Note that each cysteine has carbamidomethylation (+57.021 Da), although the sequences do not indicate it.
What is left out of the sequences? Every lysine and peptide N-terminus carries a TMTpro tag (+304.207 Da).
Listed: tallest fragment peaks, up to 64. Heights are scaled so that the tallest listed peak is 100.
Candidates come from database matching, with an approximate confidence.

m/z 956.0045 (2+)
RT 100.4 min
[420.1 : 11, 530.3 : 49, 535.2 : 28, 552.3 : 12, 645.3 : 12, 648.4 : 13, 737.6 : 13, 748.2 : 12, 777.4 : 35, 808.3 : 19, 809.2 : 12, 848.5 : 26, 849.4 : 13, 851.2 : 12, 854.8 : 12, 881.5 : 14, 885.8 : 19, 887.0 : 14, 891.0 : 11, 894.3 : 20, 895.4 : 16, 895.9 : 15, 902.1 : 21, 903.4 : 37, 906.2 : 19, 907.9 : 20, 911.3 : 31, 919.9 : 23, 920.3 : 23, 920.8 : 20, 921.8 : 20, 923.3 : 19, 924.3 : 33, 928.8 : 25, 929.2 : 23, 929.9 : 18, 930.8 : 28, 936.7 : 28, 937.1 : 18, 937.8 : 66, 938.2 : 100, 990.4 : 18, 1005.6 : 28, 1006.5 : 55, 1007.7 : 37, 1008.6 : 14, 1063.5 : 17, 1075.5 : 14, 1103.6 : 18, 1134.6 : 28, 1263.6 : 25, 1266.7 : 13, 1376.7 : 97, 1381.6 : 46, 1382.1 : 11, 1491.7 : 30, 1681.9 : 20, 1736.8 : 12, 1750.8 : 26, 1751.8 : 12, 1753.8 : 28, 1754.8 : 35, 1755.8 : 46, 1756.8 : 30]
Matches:
#1 DDLEAAALYDLLER, near certain, 99%
Modifications: only the fixed ones
Share of listed intensity explained: 32%
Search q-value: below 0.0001
Protein: glycogen phosphorylase (KY5_5584, A0A291QG66)
Protein positions: 671-684
Species: Streptomyces formicae
What each peak is:
[420.1 : 11 (b1), 530.3 : 49 (y4), 535.2 : 28 (b2), 552.3 : 12 (unknown), 645.3 : 12 (y5), 648.4 : 13 (b3), 737.6 : 13 (unknown), 748.2 : 12 (unknown), 777.4 : 35 (b4), 808.3 : 19 (y6), 809.2 : 12 (y6 iso1), 848.5 : 26 (b5), 849.4 : 13 (b5 iso1), 851.2 : 12 (unknown), 854.8 : 12 (unknown), 881.5 : 14 (unknown), 885.8 : 19 (unknown), 887.0 : 14 (unknown), 891.0 : 11 (unknown), 894.3 : 20 (unknown), 895.4 : 16 (unknown), 895.9 : 15 (unknown), 902.1 : 21 (unknown), 903.4 : 37 (unknown), 906.2 : 19 (unknown), 907.9 : 20 (unknown), 911.3 : 31 (unknown), 919.9 : 23 (unknown), 920.3 : 23 (unknown), 920.8 : 20 (unknown), 921.8 : 20 (unknown), 923.3 : 19 (unknown), 924.3 : 33 (unknown), 928.8 : 25 (unknown), 929.2 : 23 (unknown), 929.9 : 18 (unknown), 930.8 : 28 (unknown), 936.7 : 28 (unknown), 937.1 : 18 (unknown), 937.8 : 66 (unknown), 938.2 : 100 (unknown), 990.4 : 18 (b7), 1005.6 : 28 (unknown), 1006.5 : 55 (unknown), 1007.7 : 37 (unknown), 1008.6 : 14 (unknown), 1063.5 : 17 (y9), 1075.5 : 14 (unknown), 1103.6 : 18 (b8), 1134.6 : 28 (y10), 1263.6 : 25 (y11), 1266.7 : 13 (b9), 1376.7 : 97 (y12), 1381.6 : 46 (b10), 1382.1 : 11 (unknown), 1491.7 : 30 (y13), 1681.9 : 20 (unknown), 1736.8 : 12 (b13), 1750.8 : 26 (unknown), 1751.8 : 12 (unknown), 1753.8 : 28 (unknown), 1754.8 : 35 (unknown), 1755.8 : 46 (unknown), 1756.8 : 30 (unknown)]

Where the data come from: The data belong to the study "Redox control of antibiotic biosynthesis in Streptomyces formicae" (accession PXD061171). Material from Streptomyces formicae was analysed. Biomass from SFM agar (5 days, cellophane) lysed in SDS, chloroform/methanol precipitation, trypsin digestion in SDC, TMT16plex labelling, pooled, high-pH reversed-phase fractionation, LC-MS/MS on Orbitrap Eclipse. Sample details: material: whole-cell biomass; medium: SFM agar; time: 5 days growth. Protein cleavage by trypsin. The peptide ions were fragmented by CID; the mass spectrometer was Orbitrap Eclipse. Fragment m/z values are accurate only to about 0.5.